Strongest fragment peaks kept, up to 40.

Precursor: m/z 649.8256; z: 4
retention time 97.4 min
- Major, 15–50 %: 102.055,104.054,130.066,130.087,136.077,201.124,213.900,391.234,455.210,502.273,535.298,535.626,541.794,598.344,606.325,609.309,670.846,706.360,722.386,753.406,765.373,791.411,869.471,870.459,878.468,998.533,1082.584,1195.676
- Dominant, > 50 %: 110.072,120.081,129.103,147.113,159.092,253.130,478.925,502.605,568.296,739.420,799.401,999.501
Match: VPRGESLMEWAENVMQIHADRK
Assignment confidence: highly likely
Formula: C111H178N34O34S2 | Theoretical neutral mass: 2595.2686 Da | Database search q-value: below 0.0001 | Source protein: E3 ubiquitin-protein ligase HECTD1 (Hectd1, Q69ZR2) | Residues: 2140-2161
Fragment assignments:
147.113 → y1
998.533 → y8
606.325 → y10 2+
670.846 → y11 2+
706.360 → y12 2+
799.401 → y13 2+
739.420 → b7
870.459 → b8
999.501 → b9
765.373 → b20 3+
129.103 → y1-H2O
130.087 → y1-NH3
609.309 → b6-NH3
722.386 → b7-NH3
201.124 → int. SL
102.055 → Imm-E
104.054 → Imm-M
110.072 → Imm-H
159.092 → Imm-W

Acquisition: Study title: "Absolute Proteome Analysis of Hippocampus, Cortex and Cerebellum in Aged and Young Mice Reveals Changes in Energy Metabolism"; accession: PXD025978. Species sampled: Mus musculus. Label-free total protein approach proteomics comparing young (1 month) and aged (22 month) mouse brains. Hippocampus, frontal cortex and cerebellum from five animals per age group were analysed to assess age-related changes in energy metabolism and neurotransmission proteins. Sample details: strain: C57BL/10J; extract: SDS lysate, MED FASP LysC and trypsin digest. The proteins underwent trypsin digestion. Instrument: Q Exactive HF (fragmentation by HCD).